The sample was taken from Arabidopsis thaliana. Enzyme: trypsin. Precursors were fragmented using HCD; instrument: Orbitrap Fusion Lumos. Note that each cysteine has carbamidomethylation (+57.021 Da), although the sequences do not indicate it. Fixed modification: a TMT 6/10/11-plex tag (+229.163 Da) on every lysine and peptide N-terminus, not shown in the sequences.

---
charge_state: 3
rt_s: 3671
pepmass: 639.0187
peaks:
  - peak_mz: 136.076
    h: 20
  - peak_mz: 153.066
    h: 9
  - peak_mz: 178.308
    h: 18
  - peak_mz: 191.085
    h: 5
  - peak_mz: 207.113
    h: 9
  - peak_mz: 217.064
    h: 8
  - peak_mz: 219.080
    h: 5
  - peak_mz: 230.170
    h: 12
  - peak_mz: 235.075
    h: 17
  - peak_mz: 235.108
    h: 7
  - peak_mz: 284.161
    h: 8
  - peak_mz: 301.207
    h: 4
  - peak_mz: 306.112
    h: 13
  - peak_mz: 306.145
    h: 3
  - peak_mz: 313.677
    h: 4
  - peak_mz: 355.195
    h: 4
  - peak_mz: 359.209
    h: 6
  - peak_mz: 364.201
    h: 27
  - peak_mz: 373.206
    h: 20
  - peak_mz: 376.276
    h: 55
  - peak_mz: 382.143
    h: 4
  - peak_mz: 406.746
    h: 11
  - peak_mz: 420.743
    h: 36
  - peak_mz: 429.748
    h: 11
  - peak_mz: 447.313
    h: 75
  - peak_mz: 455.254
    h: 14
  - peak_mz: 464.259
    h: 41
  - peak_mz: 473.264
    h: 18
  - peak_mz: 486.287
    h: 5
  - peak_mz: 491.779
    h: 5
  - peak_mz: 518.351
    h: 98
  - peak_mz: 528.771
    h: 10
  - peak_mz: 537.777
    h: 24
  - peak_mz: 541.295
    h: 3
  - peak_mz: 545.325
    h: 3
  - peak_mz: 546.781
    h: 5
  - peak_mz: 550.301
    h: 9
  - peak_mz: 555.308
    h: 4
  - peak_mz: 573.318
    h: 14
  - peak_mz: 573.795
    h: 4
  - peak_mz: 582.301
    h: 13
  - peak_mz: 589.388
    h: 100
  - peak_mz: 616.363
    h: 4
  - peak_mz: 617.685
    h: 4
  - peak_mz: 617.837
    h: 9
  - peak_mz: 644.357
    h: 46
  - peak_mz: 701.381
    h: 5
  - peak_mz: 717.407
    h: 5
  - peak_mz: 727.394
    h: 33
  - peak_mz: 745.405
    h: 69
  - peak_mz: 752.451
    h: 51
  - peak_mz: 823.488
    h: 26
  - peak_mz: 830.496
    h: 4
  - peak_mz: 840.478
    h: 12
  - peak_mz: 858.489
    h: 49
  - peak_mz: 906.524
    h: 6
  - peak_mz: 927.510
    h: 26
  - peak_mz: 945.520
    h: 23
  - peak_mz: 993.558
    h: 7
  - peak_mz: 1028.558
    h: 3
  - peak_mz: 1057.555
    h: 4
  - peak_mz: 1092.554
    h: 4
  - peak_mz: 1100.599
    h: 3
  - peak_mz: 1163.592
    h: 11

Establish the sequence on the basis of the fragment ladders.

The precursor appears at m/z 639.0187 with charge 3+; its neutral mass is 1914.034 Da.

y fragments, read from the C-terminus, starting with one water and one proton (19.018):
y1 376.276: +357.258 = K(+229.16)
y2 447.313: +71.037 = A
y3 518.351: +71.038 = A
y4 589.388: +71.037 = A
y5 752.451: +163.063 = Y
y6 823.488: +71.037 = A
y8 1057.555: +234.067 = possibly M(+15.99) + S (order not shown)
What remains between the final y ion and the whole peptide (MH+)? 857.49 = a gap (residues unknown)

Here is the b series, read from the N-terminus and starting from a proton (1.007):
b1 301.207: +300.200 = A with the terminal +229.16
b? 486.287: +185.080 = possibly A + N, or G + Q (order not shown)
b? 573.318: +87.031 = S
b? 644.357: +71.039 = A
b? 745.405: +101.048 = T
b? 858.489: +113.084 = L/I
b? 945.520: +87.031 = S
b? 1092.554: +147.034 = M(+15.99)
b? 1163.592: +71.038 = A

Putting the steps together: A[gap 185.080]SATLSM(+15.99)AYAAAK. This is not a full sequence. Each L may be isoleucine.

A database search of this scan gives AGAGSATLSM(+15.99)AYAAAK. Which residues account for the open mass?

Gap 185.080 -> GAG (185.080)
Its calculated mass is 1914.029 Da, and the precursor gives 1914.034.

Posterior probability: 99%
Assignments:
136.076 → imm. Y
191.085 → internal M(+15.99)A-CO
207.113 → internal AY-CO
217.064 → internal SM(+15.99)-H2O
219.080 → internal M(+15.99)A
230.170 → tag ion
235.075 → internal SM(+15.99)
235.108 → internal AY
301.207 → b1
306.112 → internal SM(+15.99)A
306.145 → internal AYA
373.206 → internal SATL
376.276 → y1
382.143 → internal M(+15.99)AY
447.313 → y2
486.287 → b4
518.351 → y3
545.325 → a5
555.308 → b5-H2O
573.318 → b5
589.388 → y4
616.363 → a6
617.685 → prec-CH4SO+++
644.357 → b6
717.407 → a7
727.394 → b7-H2O
745.405 → b7
752.451 → y5
823.488 → y6
830.496 → a8
840.478 → b8-H2O
858.489 → b8
906.524 → y7-CH4SO
927.510 → b9-H2O
945.520 → b9
993.558 → y8-CH4SO
1028.558 → b10-CH4SO
1057.555 → y8
1092.554 → b10
1163.592 → b11